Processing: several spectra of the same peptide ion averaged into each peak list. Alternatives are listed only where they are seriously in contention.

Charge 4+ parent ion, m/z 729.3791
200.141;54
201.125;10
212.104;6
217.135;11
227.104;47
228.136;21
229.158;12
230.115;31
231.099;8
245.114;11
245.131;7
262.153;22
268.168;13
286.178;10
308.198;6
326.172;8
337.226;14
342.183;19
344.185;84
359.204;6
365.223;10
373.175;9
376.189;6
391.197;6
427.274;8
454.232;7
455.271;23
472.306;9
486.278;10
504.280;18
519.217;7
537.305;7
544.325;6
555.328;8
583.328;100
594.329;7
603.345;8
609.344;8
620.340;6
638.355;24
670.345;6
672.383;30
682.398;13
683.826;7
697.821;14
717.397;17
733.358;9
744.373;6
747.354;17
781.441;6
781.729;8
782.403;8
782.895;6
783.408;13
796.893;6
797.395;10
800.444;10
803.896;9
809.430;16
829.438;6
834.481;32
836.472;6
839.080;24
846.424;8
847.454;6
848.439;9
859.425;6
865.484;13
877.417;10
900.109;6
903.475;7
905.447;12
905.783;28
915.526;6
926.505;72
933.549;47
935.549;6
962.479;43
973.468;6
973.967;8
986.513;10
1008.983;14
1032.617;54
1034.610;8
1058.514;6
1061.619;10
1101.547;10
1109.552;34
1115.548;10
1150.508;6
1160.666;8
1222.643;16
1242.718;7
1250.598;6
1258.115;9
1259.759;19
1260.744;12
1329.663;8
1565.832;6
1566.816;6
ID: EAIEQVLATGVDVFLDIDWQGAQQIR (prob. 90%)
Chemical formula: C130H204N34O42 | Backbone bonds with an ion: 7 of 25 | Protein: Guanylate kinase (gmk, P60546) | Residues: 87-112 | Protein's organism: Escherichia coli | Order taken from the database: E1-V6, L7-L15, D16-I17, G21-A22, Q23-R26
Labelled peaks: 544.325 y4, 672.383 y6 +GA, 800.444 y7 +Q, 986.513 y8 +W, 1101.547 y9 +D, 1329.663 y11 +DI, 670.345 b6, 286.178 a3

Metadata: The sample is from Escherichia coli. Fragmentation: HCD.